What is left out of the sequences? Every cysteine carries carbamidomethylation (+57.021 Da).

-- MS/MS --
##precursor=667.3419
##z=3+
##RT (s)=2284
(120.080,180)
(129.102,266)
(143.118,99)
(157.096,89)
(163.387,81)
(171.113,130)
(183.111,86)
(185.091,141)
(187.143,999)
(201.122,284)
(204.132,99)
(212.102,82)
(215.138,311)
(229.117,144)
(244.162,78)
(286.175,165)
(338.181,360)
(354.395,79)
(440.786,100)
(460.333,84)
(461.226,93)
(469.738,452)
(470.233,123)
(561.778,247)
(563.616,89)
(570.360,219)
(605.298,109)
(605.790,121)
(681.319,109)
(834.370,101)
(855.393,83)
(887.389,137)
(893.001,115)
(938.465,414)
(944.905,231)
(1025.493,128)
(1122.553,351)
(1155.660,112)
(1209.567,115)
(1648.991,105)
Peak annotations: y2 = 204.132, y9 = 938.465, y9++ = 469.738, y10 = 1025.493, y11 = 1122.553, y11++ = 561.778, y12 = 1209.567, y12++ = 605.298, b2 = 171.113, y1-H2O = 129.102, y9-NH3++ = 461.226, a2 = 143.118, a3 = 244.162, int. TLA = 286.175, immonium F = 120.080
Rank 1: LGTSFTLASPSPNDTGHLGK
Confidence: strong
Alternative assignments: none found
Modified residues: none
Molecular formula: C87H138N24O30
Monoisotopic mass: 1999.0011 Da
Precursor error: +1.4 ppm
Bonds covered: 6 of 19
Protein's organism: Caenorhabditis elegans
Order taken from the database: L1-G2, T3-A8, P12-L18, G19-K20

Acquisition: The sample derives from Caenorhabditis elegans. Recorded for this sample: material: embryos; treatment: heat stress (26 °C); extract: GFP-Trap immunoprecipitation. Enzyme: trypsin. MS/MS on Orbitrap Exploris 480, fragmentation by HCD.